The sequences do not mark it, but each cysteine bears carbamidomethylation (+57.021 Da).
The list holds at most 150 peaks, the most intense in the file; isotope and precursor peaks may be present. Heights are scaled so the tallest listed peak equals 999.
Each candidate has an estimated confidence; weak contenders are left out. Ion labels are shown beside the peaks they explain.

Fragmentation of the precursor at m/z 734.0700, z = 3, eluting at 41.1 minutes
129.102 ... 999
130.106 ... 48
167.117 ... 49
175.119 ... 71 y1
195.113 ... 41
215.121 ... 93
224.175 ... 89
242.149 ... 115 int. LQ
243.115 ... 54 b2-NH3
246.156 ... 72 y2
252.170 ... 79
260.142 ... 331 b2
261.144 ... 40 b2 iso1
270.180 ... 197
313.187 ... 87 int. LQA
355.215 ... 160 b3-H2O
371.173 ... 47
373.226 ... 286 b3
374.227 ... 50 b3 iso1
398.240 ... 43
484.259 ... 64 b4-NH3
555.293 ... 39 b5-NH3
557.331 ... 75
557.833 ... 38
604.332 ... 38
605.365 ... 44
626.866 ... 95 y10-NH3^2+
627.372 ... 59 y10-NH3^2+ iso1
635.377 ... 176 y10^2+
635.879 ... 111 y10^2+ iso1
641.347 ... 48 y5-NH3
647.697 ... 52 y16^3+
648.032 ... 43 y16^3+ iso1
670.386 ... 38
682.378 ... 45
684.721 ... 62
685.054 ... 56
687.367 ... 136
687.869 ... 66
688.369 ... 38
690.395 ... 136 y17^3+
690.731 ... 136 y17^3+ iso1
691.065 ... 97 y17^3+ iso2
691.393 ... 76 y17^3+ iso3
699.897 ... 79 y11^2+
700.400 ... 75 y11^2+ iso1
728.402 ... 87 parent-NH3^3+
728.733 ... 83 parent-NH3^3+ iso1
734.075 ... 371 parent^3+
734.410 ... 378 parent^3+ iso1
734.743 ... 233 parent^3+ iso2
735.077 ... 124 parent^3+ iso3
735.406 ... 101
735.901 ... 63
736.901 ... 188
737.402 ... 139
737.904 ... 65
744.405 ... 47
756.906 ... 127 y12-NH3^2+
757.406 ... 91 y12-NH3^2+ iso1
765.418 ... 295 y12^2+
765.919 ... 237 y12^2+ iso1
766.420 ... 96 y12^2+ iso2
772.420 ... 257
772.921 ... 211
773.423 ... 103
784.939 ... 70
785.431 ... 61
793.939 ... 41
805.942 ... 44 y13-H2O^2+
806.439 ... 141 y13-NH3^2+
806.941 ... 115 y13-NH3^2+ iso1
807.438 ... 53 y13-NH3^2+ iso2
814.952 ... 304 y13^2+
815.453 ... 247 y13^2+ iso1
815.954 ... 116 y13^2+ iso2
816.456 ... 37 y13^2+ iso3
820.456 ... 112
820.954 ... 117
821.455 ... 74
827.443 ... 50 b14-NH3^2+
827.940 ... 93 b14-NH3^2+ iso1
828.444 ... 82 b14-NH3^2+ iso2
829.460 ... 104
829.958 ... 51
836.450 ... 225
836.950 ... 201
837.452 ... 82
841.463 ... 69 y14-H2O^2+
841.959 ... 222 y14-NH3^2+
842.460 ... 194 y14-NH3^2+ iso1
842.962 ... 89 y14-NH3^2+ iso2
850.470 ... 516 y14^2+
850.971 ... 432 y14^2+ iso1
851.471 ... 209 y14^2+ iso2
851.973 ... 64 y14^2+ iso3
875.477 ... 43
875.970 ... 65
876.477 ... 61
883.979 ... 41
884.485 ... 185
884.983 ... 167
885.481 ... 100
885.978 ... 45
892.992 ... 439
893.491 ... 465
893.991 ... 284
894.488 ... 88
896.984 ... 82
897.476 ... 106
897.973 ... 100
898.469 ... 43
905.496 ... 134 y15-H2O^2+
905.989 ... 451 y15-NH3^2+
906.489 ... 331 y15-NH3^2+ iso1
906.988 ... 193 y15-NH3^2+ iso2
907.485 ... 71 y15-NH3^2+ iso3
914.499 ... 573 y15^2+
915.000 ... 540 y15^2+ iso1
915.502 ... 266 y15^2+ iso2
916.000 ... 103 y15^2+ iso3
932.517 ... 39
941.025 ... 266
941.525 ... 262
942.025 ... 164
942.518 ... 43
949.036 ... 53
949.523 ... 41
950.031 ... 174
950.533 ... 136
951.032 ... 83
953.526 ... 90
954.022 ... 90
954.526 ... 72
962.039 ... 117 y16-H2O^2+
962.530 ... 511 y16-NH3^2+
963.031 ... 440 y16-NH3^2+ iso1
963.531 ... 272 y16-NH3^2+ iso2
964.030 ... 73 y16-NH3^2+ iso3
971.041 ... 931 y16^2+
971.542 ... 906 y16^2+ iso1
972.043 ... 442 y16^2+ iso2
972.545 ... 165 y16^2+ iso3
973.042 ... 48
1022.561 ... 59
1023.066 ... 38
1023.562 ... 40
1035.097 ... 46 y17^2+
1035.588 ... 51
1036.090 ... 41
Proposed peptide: MKLQAVMETLLQRQQRAR (prob. 0.90)
PTMs: none | Elemental formula: C92H166N32O26S2 | Theoretical neutral mass: 2199.2092 Da | Precursor error: -9.6 ppm | Intensity explained: 62% | Bond coverage: 10 of 17 | Protein: AT-rich interactive domain-containing protein 3A (ARID3A, Q99856) | Position in protein: 1-18 | Observed mass: 2199.188 Da

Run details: Taxonomy: Homo sapiens. Peptides were produced with trypsin as the protease. The fragmentation method was HCD.